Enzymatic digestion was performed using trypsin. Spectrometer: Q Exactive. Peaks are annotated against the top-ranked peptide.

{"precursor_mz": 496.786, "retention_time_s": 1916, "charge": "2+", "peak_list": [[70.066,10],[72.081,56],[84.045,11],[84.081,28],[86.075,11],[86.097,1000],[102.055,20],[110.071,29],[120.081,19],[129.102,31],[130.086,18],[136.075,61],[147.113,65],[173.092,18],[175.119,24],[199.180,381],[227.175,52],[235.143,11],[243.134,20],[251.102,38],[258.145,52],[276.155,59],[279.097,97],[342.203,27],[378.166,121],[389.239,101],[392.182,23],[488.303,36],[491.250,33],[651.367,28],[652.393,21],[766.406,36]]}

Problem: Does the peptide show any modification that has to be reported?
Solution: No, there is none to report.

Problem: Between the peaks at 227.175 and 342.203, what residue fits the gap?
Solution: The step is 115.028; aspartate (D) has residue mass 115.027 and matches it.

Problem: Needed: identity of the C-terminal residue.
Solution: The residue is lysine (K).

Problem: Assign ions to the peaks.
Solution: 72.081 immonium V, 84.045 immonium E-H2O, 84.081 immonium K-NH3, 86.097 immonium L/I, 102.055 immonium E, 129.102 y1-H2O, 130.086 y1-NH3, 136.075 immonium Y, 147.113 y1, 199.180 a2, 227.175 b2, 243.134 internal-LE, 251.102 internal-DY-CO, 258.145 y2-H2O, 276.155 y2, 279.097 internal-DY, 342.203 b3, 378.166 internal-DYV, 389.239 y3, 392.182 internal-LDY, 488.303 y4, 491.250 internal-LDYV, 651.367 y5, 766.406 y6

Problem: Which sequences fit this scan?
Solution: LLDYVLEK
P(correct): 99%

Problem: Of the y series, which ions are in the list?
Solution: y1, y2, y3, y4, y5 and y6.